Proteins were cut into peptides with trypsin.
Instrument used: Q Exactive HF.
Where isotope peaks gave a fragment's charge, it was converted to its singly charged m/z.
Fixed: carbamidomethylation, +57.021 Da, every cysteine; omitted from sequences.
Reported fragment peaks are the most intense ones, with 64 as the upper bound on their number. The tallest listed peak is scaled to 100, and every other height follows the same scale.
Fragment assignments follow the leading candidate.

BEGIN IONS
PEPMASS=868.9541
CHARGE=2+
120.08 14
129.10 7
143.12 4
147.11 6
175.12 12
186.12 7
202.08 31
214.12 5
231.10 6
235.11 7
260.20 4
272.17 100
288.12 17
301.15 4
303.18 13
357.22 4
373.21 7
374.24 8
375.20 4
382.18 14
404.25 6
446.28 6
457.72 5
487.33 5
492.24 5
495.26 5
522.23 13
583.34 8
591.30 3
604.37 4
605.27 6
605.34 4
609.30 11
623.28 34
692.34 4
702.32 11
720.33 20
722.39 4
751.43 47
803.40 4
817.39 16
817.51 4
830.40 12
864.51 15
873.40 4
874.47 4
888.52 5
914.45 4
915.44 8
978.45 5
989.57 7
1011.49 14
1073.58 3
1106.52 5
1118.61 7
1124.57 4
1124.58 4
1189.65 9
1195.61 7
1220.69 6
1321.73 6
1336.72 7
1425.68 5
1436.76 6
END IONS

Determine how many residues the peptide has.
15 residues.

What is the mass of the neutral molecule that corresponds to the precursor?
1735.894 Da, calculated as (m/z − 1.00728) × 2.

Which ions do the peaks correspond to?
147.11 -> y1; 260.20 -> y2; 446.28 -> y3; 583.34 -> y4; 751.43 -> y6; 864.51 -> y7; 1220.69 -> y10; 1321.73 -> y11; 1436.76 -> y12; 202.08 -> b2; 301.15 -> b3; 873.40 -> b8; 129.10 -> y1-H2O; 492.24 -> int. PAHW

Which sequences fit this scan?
{"SNVDTDQIIPAHWLK": 0.99}

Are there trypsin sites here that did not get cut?
No, none.

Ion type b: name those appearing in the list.
b2, b3 and b8.